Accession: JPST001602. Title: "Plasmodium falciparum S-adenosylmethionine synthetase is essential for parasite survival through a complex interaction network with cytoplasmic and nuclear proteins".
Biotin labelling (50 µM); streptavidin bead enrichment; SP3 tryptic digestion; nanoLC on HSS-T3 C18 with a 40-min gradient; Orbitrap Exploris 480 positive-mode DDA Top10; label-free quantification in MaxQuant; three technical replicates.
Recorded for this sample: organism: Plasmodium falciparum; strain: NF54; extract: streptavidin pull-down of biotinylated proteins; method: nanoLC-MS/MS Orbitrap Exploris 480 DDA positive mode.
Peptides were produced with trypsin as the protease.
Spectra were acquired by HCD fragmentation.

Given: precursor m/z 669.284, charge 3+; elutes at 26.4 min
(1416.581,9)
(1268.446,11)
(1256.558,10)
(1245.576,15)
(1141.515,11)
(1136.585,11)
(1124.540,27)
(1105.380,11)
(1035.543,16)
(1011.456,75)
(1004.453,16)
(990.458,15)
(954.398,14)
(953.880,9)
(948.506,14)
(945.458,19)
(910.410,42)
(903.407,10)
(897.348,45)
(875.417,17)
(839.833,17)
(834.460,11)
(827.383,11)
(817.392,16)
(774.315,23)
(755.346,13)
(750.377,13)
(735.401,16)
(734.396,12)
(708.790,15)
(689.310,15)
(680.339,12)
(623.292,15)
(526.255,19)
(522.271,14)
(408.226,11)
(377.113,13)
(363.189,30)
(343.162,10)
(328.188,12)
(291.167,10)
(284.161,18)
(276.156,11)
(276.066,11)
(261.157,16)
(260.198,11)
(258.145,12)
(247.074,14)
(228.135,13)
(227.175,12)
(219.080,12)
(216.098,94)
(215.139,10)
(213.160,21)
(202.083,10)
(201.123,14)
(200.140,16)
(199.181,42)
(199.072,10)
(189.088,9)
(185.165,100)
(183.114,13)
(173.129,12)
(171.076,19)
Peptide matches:
#1 VLDMMC[+57.0215]DHESVYYSEK [confident]
Modifications: carbamidomethylation on C6; Molecular formula: C85H128N20O30S3; Calculated mass: 2004.8267 Da; Matched intensity: 33%; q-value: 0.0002; Order taken from the database: S10-V11, E15-K16
Ions assigned: 276.156 -> y2; 363.189 -> y3; 526.255 -> y4; 689.310 -> y5; 875.417 -> y7; 1004.453 -> y8; 1141.515 -> y9; 1256.558 -> y10; 1416.581 -> y11; 708.790 -> y11^2+; 774.315 -> y12^2+; 839.833 -> y13^2+; 897.348 -> y14^2+; 953.880 -> y15^2+; 213.160 -> b2; 328.188 -> b3; 258.145 -> y2-H2O; 185.165 -> a2